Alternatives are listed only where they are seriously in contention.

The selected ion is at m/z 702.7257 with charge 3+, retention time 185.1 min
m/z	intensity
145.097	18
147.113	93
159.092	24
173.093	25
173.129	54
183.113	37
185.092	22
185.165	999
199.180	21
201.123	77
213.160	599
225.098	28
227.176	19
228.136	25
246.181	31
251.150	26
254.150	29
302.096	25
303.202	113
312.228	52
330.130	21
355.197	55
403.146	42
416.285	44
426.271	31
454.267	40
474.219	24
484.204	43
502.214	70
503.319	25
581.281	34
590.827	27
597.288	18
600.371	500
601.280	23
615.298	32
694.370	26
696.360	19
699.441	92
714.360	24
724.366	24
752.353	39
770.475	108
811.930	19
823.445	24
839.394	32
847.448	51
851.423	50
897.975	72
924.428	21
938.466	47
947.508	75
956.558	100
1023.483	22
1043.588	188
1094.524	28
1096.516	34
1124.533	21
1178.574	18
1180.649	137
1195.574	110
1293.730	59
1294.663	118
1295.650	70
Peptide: VIVTADDVLHSWAVPSLGVK (0.99)
Modifications: none; Formula: C97H156N24O28; Error: +1.5 ppm; Explained intensity: 79%; Bond coverage: 17 of 19; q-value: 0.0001; Protein match: Cytochrome c oxidase subunit 2 (COX2, Q27GW5); Location: 151-170; Organism: Taeniopygia guttata
Fragment annotation:
145.097	18	internal TA-28
147.113	93	y1
159.092	24	Imm-W
173.093	25	internal TA
173.129	54	internal VT-28
183.113	37	internal VT-18
185.092	22	internal PS
185.165	999	a2
199.180	21	n/a
201.123	77	internal VT
213.160	599	b2
225.098	28	internal HS
227.176	19	n/a
228.136	25	n/a
246.181	31	y2
251.150	26	internal LH
254.150	29	n/a
302.096	25	internal ADD
303.202	113	y3
312.228	52	b3
330.130	21	internal DDV
355.197	55	internal AVPS
403.146	42	internal TADD
416.285	44	y4
426.271	31	n/a
454.267	40	internal PSLGV
474.219	24	n/a
484.204	43	n/a
502.214	70	n/a
503.319	25	y5
581.281	34	n/a
590.827	27	y11^2+
597.288	18	n/a
600.371	500	y6
601.280	23	n/a
615.298	32	n/a
694.370	26	n/a
696.360	19	b7-18
699.441	92	y7
714.360	24	b7
724.366	24	n/a
752.353	39	n/a
770.475	108	y8
811.930	19	y15^2+
823.445	24	n/a
839.394	32	n/a
847.448	51	y16^2+
851.423	50	n/a
897.975	72	y17^2+
924.428	21	n/a
938.466	47	n/a
947.508	75	y18^2+
956.558	100	y9
1023.483	22	n/a
1043.588	188	y10
1094.524	28	n/a
1096.516	34	n/a
1124.533	21	n/a
1178.574	18	n/a
1180.649	137	y11
1195.574	110	n/a
1293.730	59	y12
1294.663	118	n/a
1295.650	70	n/a

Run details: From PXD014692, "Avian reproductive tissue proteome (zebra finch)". Sample source (organism): Taeniopygia guttata. Recorded for this sample: run type: fraction series; extract: RIPA buffer protein extract, SDS-PAGE in-gel tryptic digest. Enzyme used for proteolysis: trypsin. Instrument and fragmentation method: Q Exactive, HCD.